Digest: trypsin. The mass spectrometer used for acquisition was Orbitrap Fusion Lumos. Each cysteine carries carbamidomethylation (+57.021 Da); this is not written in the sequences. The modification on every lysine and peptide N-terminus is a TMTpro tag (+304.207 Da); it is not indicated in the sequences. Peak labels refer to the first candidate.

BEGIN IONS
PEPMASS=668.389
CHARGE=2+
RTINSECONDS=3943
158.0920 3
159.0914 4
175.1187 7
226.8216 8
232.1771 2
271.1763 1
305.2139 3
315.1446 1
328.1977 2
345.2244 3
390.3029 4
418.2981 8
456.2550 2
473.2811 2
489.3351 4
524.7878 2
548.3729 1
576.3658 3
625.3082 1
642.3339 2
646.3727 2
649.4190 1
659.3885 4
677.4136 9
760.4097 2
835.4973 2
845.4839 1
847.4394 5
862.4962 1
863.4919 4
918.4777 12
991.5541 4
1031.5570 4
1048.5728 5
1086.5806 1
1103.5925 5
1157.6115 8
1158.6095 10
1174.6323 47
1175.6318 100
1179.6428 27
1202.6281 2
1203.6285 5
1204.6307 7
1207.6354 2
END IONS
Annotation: y1 +R (175.1187) | y3 +GI (345.2244) | y4 +Q (473.2811) | y6 +TW (760.4097) | y7 +S (847.4394) | y8 +A (918.4777) | b1 +L (418.2981) | b2 +A (489.3351) | b3 +S (576.3658) | b4 +T (677.4136) | b5 +W (863.4919) | b6 +Q (991.5541) | b7 +G (1048.5728) | y1-17 (158.0920) | y2-17 (271.1763) | y3-17 (328.1977) | y4-17 (456.2550) | y5-17 (642.3339) | b5-18 (845.4839) | a1 (390.3029) | a3 (548.3729) | a4 (649.4190) | a5 (835.4973) | parent-18^2 (659.3885) | W immonium (159.0914) | whole tag (305.2139)
Top hit: LASTWQGIR - 0.99
Molecular formula: C54[13C]7H99N15[15N]2O16; Calculated mass: 1334.7631 Da; Matched intensity: 30%; Bonds covered: 8 of 8; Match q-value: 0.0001; Observed mass: 1334.763 Da